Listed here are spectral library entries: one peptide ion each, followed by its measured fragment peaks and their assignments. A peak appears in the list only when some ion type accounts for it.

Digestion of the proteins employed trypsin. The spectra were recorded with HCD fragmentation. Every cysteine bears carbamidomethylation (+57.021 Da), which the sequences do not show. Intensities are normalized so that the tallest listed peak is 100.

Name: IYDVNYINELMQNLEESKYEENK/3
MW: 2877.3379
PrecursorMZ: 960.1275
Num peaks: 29
214.119 12 internal VN
215.103 17 internal DV
228.132 15 internal IN
244.092 17 internal NE
249.160 100 a2
261.158 16 y2
277.154 34 b2
279.099 15 internal YD
329.146 24 internal DVN
357.178 41 internal INE
391.198 15 internal NYI
392.181 90 b3
492.211 23 internal YDVN
519.245 14 y4
682.308 20 y5
821.385 16 y13++
897.439 21 y7
999.465 22 y16++
1026.459 18 y8
1056.003 23 y17++
1137.514 15 y18++
1155.513 21 y9
1268.599 23 y10
1301.595 18 y21++
1382.643 34 y11
1493.689 21 y12-NH3
1510.726 30 y12
1641.727 35 y13
1997.904 24 y16
Confidence: near certain

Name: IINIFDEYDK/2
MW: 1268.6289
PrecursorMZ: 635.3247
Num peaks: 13
136.076 78 imm Y
147.113 47 y1
199.181 100 a2
227.176 28 b2
262.142 13 y2
341.218 35 b3
375.205 13 internal NIF
554.256 12 y4
669.267 11 y5
816.337 30 y6
929.425 8 y7
1026.443 9 y8-NH3
1043.467 42 y8
Confidence: near certain

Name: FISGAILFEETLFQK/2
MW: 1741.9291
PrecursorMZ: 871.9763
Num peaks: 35
199.181 3 internal IL-CO
201.124 3 internal IS
216.098 20 internal SGA
227.177 4 internal IL
233.165 100 a2
257.161 4 y2-H2O
258.145 9 y2-NH3
261.161 32 b2
275.172 10 y2
276.136 4 internal FQ
329.182 20 internal ISGA
348.194 6 b3
387.203 4 b4-H2O
405.216 5 b4
406.162 4 internal FEE
422.240 20 y3
448.256 14 a5
458.242 9 b5-H2O
473.226 4 internal EETL
476.252 28 b5
535.321 15 y4
561.342 8 a6
571.323 5 b6-H2O
589.338 13 b6
636.374 16 y5
733.378 7 y13-NH3++
765.415 14 y6
894.457 15 y7
1041.527 48 y8
1137.583 4 y9-NH3
1154.610 51 y9
1267.698 22 y10
1338.735 6 y11
1395.756 10 y12
1482.794 35 y13
Confidence: near certain

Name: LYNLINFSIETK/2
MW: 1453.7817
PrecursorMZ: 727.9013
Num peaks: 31
173.130 7 internal SI-CO
199.181 11 internal LI-CO
200.140 34 internal NL-CO
201.124 8 internal SI
227.176 11 internal LI
228.135 26 internal NL
234.125 8 internal NF-CO
243.135 8 internal IE
248.161 22 y2
249.161 100 a2
262.121 13 internal NF
277.156 53 b2
278.115 32 internal YN
341.218 13 internal NLI
359.194 18 y3-H2O
375.203 6 internal INF
377.204 18 y3
391.199 78 b3
455.265 6 internal NLIN
462.234 12 internal INFS
476.290 6 a4
490.288 12 y4
504.285 16 b4
577.322 31 y5
724.391 25 y6
821.417 6 y7-NH3
838.432 79 y7
951.515 67 y8
1064.601 26 y9
1161.630 9 y10-NH3
1178.641 46 y10
Confidence: near certain

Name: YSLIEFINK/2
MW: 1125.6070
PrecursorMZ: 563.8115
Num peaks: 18
120.081 18 imm F
129.103 13 y1-H2O
130.087 7 y1-NH3
136.076 100 imm Y
147.113 12 y1
223.109 18 a2
233.092 7 b2-H2O
244.132 3 y2-NH3
251.103 14 b2
261.156 15 y2
346.178 10 b3-H2O
356.219 4 internal LIE
374.241 6 y3
390.203 5 internal IEF
521.306 8 y4
650.351 12 y5
763.436 16 y6
963.558 10 y8
Confidence: near certain